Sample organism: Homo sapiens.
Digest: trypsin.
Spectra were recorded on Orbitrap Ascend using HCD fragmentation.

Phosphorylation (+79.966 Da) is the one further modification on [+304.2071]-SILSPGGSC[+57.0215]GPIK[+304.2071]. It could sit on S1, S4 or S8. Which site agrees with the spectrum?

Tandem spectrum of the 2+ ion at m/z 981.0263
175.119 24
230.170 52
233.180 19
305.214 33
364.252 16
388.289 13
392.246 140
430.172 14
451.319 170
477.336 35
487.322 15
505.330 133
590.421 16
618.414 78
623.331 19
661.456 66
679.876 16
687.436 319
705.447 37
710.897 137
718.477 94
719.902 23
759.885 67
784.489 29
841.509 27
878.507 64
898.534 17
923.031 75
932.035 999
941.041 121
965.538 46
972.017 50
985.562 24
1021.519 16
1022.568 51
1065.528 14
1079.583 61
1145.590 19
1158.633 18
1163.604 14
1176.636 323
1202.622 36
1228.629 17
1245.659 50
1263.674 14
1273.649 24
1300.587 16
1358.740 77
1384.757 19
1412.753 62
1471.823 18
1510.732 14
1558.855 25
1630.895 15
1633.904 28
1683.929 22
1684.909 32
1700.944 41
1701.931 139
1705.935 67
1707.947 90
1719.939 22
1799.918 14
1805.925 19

The site that agrees with b(1) at 392.246, b(2) at 505.330 and b(3) at 618.414 is S4 and not S1. The fragment evidence, y(7) at 1022.568, y(8) at 1079.583 and y(9) at 1176.636, agrees with S4 but not with S8. The answer is S4, corresponding to [+304.2071]-SILS[+79.9663]PGGSC[+57.0215]GPIK[+304.2071].

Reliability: confident, 99%
Explained peaks:
mz,ion
932.035,precursor-H3PO4++
1176.636,y(9)
687.436,b(4)-H3PO4
451.319,y(1)
392.246,b(1)
505.330,b(2)
718.477,y(4)
618.414,b(3)
1358.740,y(11)-H3PO4
661.456,y(3)
878.507,y(5)
1412.753,b(12)-H3PO4
1079.583,y(8)
1022.568,y(7)
972.017,precursor-H2O++
1245.659,y(10)-H3PO4
965.538,y(6)
1202.622,b(10)-H3PO4
477.336,a(2)
305.214,cleaved tag
784.489,b(5)-H3PO4
841.509,b(6)-H3PO4
985.562,b(8)-H3PO4
1145.590,b(9)-H3PO4
623.331,y(10)-H3PO4++
1471.823,y(12)-H3PO4
1158.633,y(9)-H2O
898.534,b(7)-H3PO4
679.876,y(11)-H3PO4++
590.421,a(3)
1300.587,b(10)
364.252,a(1)
487.322,b(2)-H2O
1510.732,b(12)
1065.528,b(8)-H2O